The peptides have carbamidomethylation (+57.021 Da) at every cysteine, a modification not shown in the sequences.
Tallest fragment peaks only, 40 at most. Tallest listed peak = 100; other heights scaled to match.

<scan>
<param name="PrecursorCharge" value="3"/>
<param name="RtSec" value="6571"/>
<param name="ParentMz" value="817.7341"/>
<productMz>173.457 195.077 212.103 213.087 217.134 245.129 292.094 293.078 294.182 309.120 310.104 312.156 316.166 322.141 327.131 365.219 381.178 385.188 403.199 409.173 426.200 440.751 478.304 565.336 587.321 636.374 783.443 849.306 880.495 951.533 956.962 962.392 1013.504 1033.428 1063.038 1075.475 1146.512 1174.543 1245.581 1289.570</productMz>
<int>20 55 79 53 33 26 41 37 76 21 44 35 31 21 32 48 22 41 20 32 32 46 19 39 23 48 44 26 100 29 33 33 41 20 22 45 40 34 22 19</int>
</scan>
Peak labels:
294.182 → y2
365.219 → y3
478.304 → y4
565.336 → y5
636.374 → y6
783.443 → y7
880.495 → y8
440.751 → y8(2+)
951.533 → y9
956.962 → y17(2+)
1013.504 → y18(2+)
1063.038 → y19(2+)
212.103 → b2
327.131 → b3
426.200 → b4
195.077 → b2-NH3
309.120 → b3-H2O
310.104 → b3-NH3
409.173 → b4-NH3
213.087 → internal PD
217.134 → internal PF-CO
245.129 → internal PF
312.156 → internal PDV
316.166 → internal APF
403.199 → internal PFAS
587.321 → internal PFASLA
Suggested sequence: NPDVLIDREMSDDAPFASLAFK
Estimated probability: 99%
Calculated mass: 2450.1788 Da
Matched intensity: 72%
Bond coverage: 12 of 21
Protein: Elongation factor G (fusA, D5RDY1)
Location: 296-317
Organism: Fusobacterium nucleatum
Observed mass: 2450.180 Da

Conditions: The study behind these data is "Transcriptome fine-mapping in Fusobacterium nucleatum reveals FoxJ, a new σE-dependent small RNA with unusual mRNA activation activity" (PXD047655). Organism: Fusobacterium nucleatum subsp. nucleatum ATCC 23726. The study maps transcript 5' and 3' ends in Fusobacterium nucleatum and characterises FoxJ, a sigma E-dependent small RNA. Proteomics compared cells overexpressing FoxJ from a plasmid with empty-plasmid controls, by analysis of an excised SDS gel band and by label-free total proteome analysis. Recorded for this sample: strain: ATCC 23726; material: cells; genome: NZ_CP028109.1. Proteolytic enzyme: trypsin. Recorded with HCD fragmentation (instrument: Orbitrap Fusion).